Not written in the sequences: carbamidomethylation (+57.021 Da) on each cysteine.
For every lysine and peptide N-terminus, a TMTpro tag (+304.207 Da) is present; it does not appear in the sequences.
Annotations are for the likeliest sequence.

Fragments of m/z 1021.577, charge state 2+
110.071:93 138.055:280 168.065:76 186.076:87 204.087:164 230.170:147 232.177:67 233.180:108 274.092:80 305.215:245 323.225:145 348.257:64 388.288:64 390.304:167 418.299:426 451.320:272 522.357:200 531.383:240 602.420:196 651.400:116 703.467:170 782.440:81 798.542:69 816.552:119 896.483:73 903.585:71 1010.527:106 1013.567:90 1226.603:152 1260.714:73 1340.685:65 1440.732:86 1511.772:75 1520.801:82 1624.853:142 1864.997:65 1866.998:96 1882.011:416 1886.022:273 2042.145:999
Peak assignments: precursor 2042.145 | b1 418.299 | y1 451.320 | tag ion 305.215 | b2 531.383 | y2 522.357 | b3 602.420 | b4 703.467 | a1 390.304 | y8 1226.603 | y12 1624.853 | b5 816.552 | y3 651.400 | y6 1010.527 | y10 1440.732 | b11 1520.801 | y4 782.440 | y11 1511.772 | b9 1260.714 | y5 896.483 | b6 903.585 | b5-H2O 798.542
Candidate peptides:
#1 ILATLSENNMEAK, probability 0.99
Modified residues: only the fixed ones
Monoisotopic mass: 2041.1375 Da
Share of listed intensity explained: 64%
Neutral mass: 2041.139 Da
Order taken from the database: none

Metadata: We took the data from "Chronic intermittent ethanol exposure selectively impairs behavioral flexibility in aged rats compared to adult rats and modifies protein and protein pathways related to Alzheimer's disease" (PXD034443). The sample originates from Rattus norvegicus. Protease used: trypsin. Which instrument? Q Exactive HF.